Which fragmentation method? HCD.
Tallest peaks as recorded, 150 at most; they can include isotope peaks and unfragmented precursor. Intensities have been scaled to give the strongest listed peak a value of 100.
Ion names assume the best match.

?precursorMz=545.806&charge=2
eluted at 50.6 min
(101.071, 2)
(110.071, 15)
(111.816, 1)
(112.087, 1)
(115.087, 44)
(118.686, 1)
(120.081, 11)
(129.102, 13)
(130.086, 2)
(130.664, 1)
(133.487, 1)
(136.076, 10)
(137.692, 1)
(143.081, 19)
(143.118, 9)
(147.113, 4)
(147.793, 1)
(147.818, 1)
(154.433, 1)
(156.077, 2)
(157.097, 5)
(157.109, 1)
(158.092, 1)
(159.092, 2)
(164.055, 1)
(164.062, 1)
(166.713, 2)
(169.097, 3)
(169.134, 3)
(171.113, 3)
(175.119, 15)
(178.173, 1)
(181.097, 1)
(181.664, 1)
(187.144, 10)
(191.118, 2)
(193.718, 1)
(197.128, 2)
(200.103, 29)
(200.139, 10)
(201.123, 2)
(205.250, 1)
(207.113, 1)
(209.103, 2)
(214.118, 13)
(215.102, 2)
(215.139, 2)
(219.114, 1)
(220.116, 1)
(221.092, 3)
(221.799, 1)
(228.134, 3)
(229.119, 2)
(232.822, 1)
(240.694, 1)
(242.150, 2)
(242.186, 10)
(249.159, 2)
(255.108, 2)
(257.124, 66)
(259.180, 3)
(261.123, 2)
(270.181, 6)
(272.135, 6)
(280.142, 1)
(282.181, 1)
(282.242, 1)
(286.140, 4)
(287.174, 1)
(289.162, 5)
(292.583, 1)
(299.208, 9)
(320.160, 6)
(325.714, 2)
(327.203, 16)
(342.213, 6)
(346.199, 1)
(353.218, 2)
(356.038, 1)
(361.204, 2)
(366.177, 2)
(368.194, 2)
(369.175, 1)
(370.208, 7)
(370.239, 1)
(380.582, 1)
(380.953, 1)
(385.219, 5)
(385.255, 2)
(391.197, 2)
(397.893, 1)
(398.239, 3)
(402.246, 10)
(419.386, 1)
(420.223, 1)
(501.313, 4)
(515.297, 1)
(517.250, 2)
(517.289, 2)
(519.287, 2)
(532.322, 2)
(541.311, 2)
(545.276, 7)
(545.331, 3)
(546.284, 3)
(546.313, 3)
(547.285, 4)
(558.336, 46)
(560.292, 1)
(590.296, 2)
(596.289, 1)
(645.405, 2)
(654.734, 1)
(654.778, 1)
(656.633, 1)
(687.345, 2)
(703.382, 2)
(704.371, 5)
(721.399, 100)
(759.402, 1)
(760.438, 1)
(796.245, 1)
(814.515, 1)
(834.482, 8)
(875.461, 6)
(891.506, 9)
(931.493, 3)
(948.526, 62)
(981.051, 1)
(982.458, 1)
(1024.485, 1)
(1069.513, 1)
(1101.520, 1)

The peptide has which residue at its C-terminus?
Arginine, written R.

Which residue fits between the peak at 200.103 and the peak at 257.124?
The residue matching the gap of 57.021 is glycine (G), residue mass 57.021.

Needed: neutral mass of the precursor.
1089.597 Da, calculated as (m/z − 1.00728) × 2.

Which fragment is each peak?
175.119 y1
289.162 y2
402.246 y3
501.313 y4
558.336 y5
721.399 y6
361.204 y6^2
834.482 y7
891.506 y8
948.526 y9
143.081 b1
200.103 b2
257.124 b3
370.208 b4
590.296 b6
157.109 y1-H2O
158.092 y1-NH3
272.135 y2-NH3
385.219 y3-NH3
541.311 y5-NH3
704.371 y6-NH3
931.493 y9-NH3
115.087 a1
342.213 a4
129.102 internal-GV-CO
143.118 internal-GI-CO
157.097 internal-GV
171.113 internal-GI
200.139 internal-LN-CO
221.092 internal-YG
228.134 internal-LN
270.181 internal-GVL
320.160 internal-YGV
327.203 internal-VLN
391.197 internal-GGIY
112.087 imm. R-NH3
136.076 imm. Y

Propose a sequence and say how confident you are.
[Carbamyl]-VGGIYGVLNR, 99%

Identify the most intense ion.
m/z 721.399 is due to y6, that is, the last 6 residues (YGVLNR), charge 1+.

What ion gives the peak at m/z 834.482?
It is y7 at m/z 834.482: the last 7 residues (IYGVLNR), charge 1+.

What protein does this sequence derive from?
Elongation factor 2 (EEF2, P13639), residues 756 to 765.

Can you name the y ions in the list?
y1, y2, y3, y4, y5, y6, y7, y8 and y9.